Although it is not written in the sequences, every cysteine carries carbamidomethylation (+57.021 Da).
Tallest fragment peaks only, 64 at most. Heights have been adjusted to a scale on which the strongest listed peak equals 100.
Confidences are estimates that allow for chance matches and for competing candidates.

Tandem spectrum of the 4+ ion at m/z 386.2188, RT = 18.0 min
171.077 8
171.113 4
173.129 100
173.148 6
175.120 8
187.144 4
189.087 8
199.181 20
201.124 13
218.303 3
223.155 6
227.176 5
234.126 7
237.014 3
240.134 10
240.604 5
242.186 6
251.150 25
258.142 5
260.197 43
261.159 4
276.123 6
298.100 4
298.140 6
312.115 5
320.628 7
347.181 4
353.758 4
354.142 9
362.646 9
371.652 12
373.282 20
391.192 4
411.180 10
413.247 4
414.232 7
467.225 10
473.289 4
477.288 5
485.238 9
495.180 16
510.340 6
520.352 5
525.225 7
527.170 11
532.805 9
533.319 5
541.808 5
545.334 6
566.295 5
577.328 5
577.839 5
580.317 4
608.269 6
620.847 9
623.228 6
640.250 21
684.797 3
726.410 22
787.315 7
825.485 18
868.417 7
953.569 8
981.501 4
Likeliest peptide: SLTSAEKVSEHILK, probability 99%
Mods: none | Elemental formula: C67H116N18O23 | Calculated mass: 1540.8461 Da | Precursor mass error: +0.0 ppm | Intensity explained: 57% | Cleavages seen: 10 of 13 | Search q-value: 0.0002 | Measured neutral mass: 1540.846 Da | Residues whose order the peaks leave open: S1-L2, S9-E10, L13-K14
Fragment matches: 260.197 = y2 +LK, 373.282 = y3 +I, 187.144 = y3^2+, 510.340 = y4 +H, 726.410 = y6 +SE, 825.485 = y7 +V, 413.247 = y7^2+, 953.569 = y8 +K, 477.288 = y8^2+, 541.808 = y9^2+ +E, 577.328 = y10^2+ +A, 620.847 = y11^2+ +S, 414.232 = y11^3+, 201.124 = b2 +SL, 242.186 = y2-H2O, 532.805 = y9-H2O^2+, 173.129 = a2, 171.077 = internal TS-H2O, 189.087 = internal TS, 199.181 = internal IL-CO, 227.176 = internal IL, 240.134 = internal EK-H2O, 258.142 = internal EK, 354.142 = internal SEH, 467.225 = internal SEHI
Probably co-isolated: IHCNDFLIK, 3+, precursor 387.20. Ions: 251.150 = b2, 411.180 = b3, 520.352 = y4, 525.225 = b4, 640.250 = b5, 787.315 = b6

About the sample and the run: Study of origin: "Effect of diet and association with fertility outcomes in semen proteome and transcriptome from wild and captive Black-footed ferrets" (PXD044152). Source organism: Mustela nigripes. Conditions of this sample: material: semen (pooled by diet group); method: C18 nanoLC 60 min, Orbitrap Exploris 480, data-dependent acquisition. Protease used: trypsin.